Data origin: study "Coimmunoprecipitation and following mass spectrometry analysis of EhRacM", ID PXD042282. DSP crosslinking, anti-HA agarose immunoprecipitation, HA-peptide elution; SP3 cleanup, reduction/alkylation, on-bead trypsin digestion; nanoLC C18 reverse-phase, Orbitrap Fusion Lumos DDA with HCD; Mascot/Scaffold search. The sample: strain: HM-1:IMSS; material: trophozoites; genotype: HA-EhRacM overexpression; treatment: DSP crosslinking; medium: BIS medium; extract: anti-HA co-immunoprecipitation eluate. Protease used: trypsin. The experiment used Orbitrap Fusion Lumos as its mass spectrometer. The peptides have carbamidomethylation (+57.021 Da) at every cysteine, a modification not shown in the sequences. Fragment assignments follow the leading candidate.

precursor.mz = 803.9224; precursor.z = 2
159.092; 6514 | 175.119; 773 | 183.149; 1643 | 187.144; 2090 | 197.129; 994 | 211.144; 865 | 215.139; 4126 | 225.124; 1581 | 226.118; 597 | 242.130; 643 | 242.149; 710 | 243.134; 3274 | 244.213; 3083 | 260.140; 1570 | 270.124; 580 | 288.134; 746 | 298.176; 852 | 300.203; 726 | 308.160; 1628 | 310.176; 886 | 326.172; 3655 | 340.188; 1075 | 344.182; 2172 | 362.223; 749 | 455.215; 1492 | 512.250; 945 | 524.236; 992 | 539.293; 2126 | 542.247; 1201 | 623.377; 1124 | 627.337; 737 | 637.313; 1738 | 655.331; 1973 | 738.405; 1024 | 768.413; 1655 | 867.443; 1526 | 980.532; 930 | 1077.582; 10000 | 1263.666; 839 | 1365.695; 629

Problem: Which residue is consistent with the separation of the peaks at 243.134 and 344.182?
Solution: Observed difference: 101.048. Matching residue: threonine (T). Residue mass: 101.048.

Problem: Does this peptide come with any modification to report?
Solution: Modifications to report: none.

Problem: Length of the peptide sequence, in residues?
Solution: 13 residues.

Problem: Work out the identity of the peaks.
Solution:
310.176 y2 +YK
623.377 y5 +SII
738.405 y6 +D
867.443 y7 +E
980.532 y8 +I
1077.582 y9 +P
539.293 y9^2+
1263.666 y10 +W
243.134 b2 +EL
344.182 b3 +T
225.124 b2-18
326.172 b3-18
512.250 b4-18
215.139 a2
183.149 int PI-28
211.144 int PI
260.140 int TW-28
270.124 int TW-18
288.134 int TW
340.188 int PIE
455.215 int PIED
542.247 int PIEDS
655.331 int PIEDSI
159.092 imm W

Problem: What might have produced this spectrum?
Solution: ELTWPIEDSIIYK
P(correct): 0.99

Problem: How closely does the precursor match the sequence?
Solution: A theoretical m/z of 803.9218 puts the error at +0.8 ppm.

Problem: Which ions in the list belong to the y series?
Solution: y2, y5, y6, y7, y8, y9 and y10.

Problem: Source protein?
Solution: Smr domain-containing protein (EHI_158100, C4M2C9), residues 23 to 35.

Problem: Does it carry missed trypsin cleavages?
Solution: No site was missed.